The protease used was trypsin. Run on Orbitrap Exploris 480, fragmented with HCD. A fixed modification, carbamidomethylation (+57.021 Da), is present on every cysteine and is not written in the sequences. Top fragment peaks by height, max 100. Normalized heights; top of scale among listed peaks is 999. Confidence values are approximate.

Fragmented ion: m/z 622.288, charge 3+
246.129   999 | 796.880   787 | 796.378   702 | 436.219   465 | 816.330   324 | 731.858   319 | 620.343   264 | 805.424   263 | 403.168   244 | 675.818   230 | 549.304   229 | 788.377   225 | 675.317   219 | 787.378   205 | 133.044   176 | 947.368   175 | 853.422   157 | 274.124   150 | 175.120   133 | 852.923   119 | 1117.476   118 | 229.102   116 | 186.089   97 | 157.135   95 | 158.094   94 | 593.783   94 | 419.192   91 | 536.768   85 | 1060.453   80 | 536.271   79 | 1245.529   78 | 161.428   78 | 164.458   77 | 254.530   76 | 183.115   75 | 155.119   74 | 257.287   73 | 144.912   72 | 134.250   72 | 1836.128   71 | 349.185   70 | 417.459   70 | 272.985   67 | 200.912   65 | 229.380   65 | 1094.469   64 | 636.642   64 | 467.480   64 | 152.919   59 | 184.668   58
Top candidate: CLEIYDMIGQAISSSR, carrying a sodium ion in place of a proton (+21.982 Da) at an undetermined site
Assignment confidence: strong, 90%
Measured neutral mass: 1863.842 Da
Peak identities: 175.120 = y(1), 349.185 = y(3), 436.219 = y(4), 549.304 = y(5), 620.343 = y(6), 805.424 = y(8), 593.783 = y(11)^2+, 675.317 = y(12)^2+, 731.858 = y(13)^2+, 796.378 = y(14)^2+, 852.923 = y(15)^2+, 274.124 = b(2), 403.168 = b(3), 816.330 = b(6), 947.368 = b(7), 1060.453 = b(8), 1117.476 = b(9), 1245.529 = b(10), 158.094 = y(1)-17, 419.192 = y(4)-17, 787.378 = y(14)-18^2+, 133.044 = a(1), 246.129 = a(2), 186.089 = internal GQ, 675.818 = y(12)^2+ 13C, 796.880 = y(14)^2+ 13C, 853.422 = y(15)^2+ 13C